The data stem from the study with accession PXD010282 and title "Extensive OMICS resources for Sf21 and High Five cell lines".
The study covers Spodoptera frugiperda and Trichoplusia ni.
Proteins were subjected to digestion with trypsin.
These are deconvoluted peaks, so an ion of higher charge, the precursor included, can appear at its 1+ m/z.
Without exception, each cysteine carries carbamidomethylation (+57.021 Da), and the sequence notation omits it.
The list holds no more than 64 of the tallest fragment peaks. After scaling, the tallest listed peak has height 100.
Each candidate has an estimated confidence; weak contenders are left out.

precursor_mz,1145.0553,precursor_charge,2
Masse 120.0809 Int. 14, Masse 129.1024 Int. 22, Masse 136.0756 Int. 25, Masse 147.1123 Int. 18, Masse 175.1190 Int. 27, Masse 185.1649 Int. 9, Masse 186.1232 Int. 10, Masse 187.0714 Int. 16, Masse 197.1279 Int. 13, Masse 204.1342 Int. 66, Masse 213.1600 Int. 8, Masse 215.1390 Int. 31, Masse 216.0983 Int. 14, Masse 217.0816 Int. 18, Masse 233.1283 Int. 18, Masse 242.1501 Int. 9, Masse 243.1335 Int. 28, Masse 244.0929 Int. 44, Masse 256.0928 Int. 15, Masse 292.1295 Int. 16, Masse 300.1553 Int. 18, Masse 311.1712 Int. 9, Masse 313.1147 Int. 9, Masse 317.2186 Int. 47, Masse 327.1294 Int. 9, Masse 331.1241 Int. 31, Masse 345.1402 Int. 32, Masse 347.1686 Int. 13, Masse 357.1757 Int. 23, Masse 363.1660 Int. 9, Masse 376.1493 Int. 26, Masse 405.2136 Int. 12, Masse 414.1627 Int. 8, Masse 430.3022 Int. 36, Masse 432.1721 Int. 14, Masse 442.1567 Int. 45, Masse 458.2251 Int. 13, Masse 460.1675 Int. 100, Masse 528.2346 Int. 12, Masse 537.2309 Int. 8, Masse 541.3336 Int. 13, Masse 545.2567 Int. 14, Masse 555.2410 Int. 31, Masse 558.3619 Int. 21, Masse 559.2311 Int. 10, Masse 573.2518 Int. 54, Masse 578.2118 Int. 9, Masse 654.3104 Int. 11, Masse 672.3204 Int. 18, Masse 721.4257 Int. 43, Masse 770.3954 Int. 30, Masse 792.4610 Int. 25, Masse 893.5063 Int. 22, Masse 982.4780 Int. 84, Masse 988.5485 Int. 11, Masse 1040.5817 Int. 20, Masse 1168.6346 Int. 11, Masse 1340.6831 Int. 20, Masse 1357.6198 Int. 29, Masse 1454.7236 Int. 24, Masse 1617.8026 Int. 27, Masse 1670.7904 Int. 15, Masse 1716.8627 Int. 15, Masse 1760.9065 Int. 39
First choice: DTGGEIVYNGDQFTAYQLLGK (99%)
PTMs: none
Chemical formula: C102H153N25O35
Bonds covered: 17 of 20
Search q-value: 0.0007
Observed mass: 2288.096 Da
Residues whose order the peaks leave open: D1-T2, G10-D11
Ions assigned: 147.11 y1; 204.13 y2; 317.22 y3; 430.30 y4; 558.36 y5; 721.43 y6; 792.46 y7; 893.51 y8; 1040.58 y9; 1168.63 y10; 1340.68 y12; 1454.72 y13; 1617.80 y14; 1716.86 y15; 217.08 b2; 331.12 b4; 460.17 b5; 573.25 b6; 672.32 b7; 129.10 y1-H2O; 186.12 y2-H2O; 541.33 y5-NH3; 256.09 b3-H2O; 313.11 b4-H2O; 442.16 b5-H2O; 555.24 b6-H2O; 654.31 b7-H2O; 432.17 a5; 545.26 a6; 185.16 int IV-CO; 187.07 int GE; 213.16 int IV; 215.14 int EI-CO; 216.10 int TGG; 242.15 int QL; 243.13 int EI; 244.09 int DQ; 292.13 int YQ; 300.16 int GEI; 345.14 int TGGE; 357.18 int GGEI; 363.17 int AYQ; 405.21 int YQL; 120.08 immonium F; 136.08 immonium Y